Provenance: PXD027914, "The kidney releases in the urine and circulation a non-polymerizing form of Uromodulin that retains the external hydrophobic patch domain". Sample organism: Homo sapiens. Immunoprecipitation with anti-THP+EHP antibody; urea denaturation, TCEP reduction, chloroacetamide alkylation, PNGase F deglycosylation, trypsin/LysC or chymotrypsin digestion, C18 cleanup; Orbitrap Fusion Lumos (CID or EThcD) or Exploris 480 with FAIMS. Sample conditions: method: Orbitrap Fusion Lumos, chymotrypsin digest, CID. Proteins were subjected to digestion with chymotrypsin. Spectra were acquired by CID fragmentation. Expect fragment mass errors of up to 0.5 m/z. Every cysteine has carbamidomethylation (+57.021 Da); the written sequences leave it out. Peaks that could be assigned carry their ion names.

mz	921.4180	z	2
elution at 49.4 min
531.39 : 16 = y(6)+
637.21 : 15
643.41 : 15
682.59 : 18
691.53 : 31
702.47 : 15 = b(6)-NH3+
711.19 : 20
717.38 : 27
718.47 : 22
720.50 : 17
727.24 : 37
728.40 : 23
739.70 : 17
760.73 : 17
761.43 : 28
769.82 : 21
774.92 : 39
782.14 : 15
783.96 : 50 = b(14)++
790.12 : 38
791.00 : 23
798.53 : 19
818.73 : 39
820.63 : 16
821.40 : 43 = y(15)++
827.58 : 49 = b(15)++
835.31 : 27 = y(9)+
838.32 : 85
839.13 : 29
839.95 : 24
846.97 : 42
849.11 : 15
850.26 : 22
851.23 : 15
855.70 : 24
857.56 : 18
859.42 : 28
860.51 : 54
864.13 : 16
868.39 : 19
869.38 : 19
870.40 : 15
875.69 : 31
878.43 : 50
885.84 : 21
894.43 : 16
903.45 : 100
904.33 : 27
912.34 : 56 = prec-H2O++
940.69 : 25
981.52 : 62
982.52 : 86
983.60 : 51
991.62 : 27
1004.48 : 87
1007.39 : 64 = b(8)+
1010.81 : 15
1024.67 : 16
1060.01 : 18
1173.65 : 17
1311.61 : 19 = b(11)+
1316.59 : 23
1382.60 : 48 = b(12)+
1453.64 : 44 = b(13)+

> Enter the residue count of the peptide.
A total of 17 residues.

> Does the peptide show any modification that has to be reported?
No modification to report.

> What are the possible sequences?
1. SICTRTCQGSCAALSGL (0.99)

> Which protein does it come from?
IgGFc-binding protein (FCGBP, Q9Y6R7), residues 5128 to 5144.